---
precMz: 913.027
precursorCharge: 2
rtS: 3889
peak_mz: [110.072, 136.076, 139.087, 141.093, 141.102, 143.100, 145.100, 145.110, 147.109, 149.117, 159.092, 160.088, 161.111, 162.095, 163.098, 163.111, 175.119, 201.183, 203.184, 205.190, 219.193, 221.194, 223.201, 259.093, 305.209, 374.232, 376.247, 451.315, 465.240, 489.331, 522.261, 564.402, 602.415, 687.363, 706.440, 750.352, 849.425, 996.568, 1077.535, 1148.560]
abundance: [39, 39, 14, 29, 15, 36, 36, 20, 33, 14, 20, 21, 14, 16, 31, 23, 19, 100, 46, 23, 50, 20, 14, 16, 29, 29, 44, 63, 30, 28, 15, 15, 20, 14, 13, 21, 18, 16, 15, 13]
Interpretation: [iTRAQ8plex]-C[Carbamidomethyl]GPMVLDALIK[iTRAQ8plex] - firm
Molecular formula: C67[13C]14H141N19[15N]2O21S2
Calculated monoisotopic mass: 1824.0463 Da
Intensity explained: 21%
From protein: Succinate dehydrogenase [ubiquinone] iron-sulfur subunit, mitochondrial (SDHB, P21912)
Protein positions: 68-78
Taxon: Homo sapiens
Explained peaks:
y1	451.315
b1	465.240
cleaved tag	305.209
b4	750.352
b5	849.425
y2	564.402
b7	1077.535
b2	522.261
b8	1148.560

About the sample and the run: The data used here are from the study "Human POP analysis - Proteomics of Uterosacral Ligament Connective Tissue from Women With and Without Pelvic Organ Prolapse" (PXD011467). Sample source (organism): Homo sapiens. Recorded for this sample: material: uterosacral ligament connective tissue. The proteins had been digested by trypsin. Source instrument: Q Exactive.